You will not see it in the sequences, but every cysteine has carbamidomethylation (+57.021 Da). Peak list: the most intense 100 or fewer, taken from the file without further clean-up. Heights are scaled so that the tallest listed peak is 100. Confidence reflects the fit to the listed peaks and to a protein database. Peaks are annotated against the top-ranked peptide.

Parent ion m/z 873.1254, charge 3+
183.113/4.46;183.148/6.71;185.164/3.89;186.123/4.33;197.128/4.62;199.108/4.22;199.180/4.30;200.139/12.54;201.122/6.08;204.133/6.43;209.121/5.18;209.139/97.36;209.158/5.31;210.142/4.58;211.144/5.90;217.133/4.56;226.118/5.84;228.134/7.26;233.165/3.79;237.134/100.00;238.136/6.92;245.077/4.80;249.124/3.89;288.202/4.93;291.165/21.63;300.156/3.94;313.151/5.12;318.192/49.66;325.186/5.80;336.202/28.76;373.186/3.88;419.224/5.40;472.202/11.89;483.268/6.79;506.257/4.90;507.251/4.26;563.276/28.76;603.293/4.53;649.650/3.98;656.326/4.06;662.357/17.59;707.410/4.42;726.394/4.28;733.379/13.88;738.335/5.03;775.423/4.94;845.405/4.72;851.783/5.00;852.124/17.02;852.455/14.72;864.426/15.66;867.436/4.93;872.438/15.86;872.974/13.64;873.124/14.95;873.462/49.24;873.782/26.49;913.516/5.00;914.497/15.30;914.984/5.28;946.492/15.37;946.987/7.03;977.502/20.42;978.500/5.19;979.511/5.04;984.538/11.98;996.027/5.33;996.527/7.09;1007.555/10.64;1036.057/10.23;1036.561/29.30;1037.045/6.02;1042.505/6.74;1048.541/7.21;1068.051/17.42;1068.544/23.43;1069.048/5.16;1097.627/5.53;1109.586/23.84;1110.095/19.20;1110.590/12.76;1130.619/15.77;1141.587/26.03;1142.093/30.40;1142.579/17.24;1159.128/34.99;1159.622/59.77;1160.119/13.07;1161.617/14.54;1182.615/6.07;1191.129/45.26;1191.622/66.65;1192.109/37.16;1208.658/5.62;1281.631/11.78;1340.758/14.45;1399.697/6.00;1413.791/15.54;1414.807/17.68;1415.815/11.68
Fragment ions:
204.133 → y2
291.165 → y3
419.224 → y4
506.257 → y5
563.276 → y6
733.379 → y8
1414.807 → y14
946.492 → y19²⁺
996.027 → y20²⁺
1068.051 → y22²⁺
1141.587 → y23²⁺
1191.129 → y24²⁺
237.134 → b2
336.202 → b3
483.268 → b4
726.394 → b7
186.123 → y2-H2O
845.405 → y9-NH3
914.497 → y19-CH4SO²⁺
1036.057 → y22-CH4SO²⁺
1109.586 → y23-CH4SO²⁺
1159.128 → y24-CH4SO²⁺
1182.615 → y24-NH3²⁺
318.192 → b3-H2O
209.139 → a2
873.124 → precursor³⁺
183.113 → internal-VT-H2O
201.122 → internal-VT
228.134 → internal-AVG
300.156 → internal-EAV
210.142 → a2 isotope
238.136 → b2 isotope
946.987 → y19²⁺ isotope
996.527 → y20²⁺ isotope
1068.544 → y22²⁺ isotope
1069.048 → y22²⁺ 2nd isotope
1110.095 → y23-CH4SO²⁺ isotope
1110.590 → y23-CH4SO²⁺ 2nd isotope
1142.093 → y23²⁺ isotope
1159.622 → y24-CH4SO²⁺ isotope
1160.119 → y24-CH4SO²⁺ 2nd isotope
1191.622 → y24²⁺ isotope
1415.815 → y14 isotope
Leading candidate: HVVFGSVTGGM(ox)DVVK(me3)AIEAVGSQSGK (0.80)
Neutral mass: 2616.354 Da

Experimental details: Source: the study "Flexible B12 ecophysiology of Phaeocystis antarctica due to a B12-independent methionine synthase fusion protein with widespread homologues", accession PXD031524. The sample originates from Phaeocystis antarctica. The digest was prepared with trypsin. Spectrometer: Q Exactive.